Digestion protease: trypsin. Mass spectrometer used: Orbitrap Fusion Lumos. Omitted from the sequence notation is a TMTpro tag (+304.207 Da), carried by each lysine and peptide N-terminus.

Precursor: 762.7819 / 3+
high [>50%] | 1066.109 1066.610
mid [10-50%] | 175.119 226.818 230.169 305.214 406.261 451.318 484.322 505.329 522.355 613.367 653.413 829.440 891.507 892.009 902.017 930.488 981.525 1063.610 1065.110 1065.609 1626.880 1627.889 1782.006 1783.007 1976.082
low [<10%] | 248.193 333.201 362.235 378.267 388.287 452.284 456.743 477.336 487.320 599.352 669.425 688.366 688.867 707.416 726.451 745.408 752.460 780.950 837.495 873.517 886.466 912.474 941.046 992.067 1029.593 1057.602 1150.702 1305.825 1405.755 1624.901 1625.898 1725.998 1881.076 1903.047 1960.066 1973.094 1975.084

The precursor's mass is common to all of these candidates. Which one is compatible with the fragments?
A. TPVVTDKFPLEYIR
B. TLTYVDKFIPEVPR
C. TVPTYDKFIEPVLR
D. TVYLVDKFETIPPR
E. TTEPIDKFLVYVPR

Answer: C, TVPTYDKFIEPVLR.

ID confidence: firm, 99%
Ion assignments: y4 at 484.322, b1 at 406.261, y12^2 iso1 at 892.009, b2 at 505.329, y12^2 at 891.507, y8^2 at 653.413, y12 iso1 at 1783.007, y1 at 175.119, y12 at 1782.006, y5 at 613.367, whole tag at 305.214, b6 at 981.525, b10^2 at 902.017, b8^2 at 780.950, b9^2 at 837.495, y13^2 at 941.046, b7^2 at 707.416, y7 at 873.517, y6 at 726.451, b2-18 at 487.320, a2 at 477.336, a1 at 378.267, y8 at 1305.825, y13 at 1881.076